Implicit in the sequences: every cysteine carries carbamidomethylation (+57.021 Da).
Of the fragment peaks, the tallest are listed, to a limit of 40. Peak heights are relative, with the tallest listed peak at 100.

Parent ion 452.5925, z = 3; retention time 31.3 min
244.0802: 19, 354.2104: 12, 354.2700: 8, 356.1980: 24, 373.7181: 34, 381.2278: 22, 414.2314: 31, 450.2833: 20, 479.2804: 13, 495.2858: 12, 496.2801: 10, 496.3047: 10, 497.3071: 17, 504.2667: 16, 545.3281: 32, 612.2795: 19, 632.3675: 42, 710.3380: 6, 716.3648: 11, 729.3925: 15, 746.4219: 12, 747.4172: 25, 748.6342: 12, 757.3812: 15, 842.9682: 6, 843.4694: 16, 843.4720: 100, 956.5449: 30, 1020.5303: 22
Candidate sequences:
1. QTGILPNSELRK 90%
Modified residues: none; Chemical formula: C58H102N18O19; Monoisotopic mass: 1354.7569 Da; Error: -0.9 ppm; Source protein: SusC-like TonB-dependent receptor (Fjoh_0403, A5FMY7); Residues: 387-398; Organism: Flavobacterium johnsoniae; Neutral mass: 1354.756 Da; Order not shown by the fragments: Q1-I4, S8-K12
Peak assignments: [(373.72, "y6++"), (495.29, "b5-H2O+"), (496.28, "b5-NH3+"), (632.37, "y5+"), (729.39, "y6-NH3+"), (746.42, "y6+"), (843.47, "y7+"), (956.54, "y8+")]

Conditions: Sample source (organism): Flavobacterium johnsoniae. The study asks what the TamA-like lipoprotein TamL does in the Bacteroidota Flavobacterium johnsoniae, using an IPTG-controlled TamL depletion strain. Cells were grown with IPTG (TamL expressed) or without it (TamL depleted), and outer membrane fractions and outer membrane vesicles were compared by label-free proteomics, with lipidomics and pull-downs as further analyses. Recorded for this sample: medium: CYE medium. Protease: trypsin. The instrument was timsTOF Pro.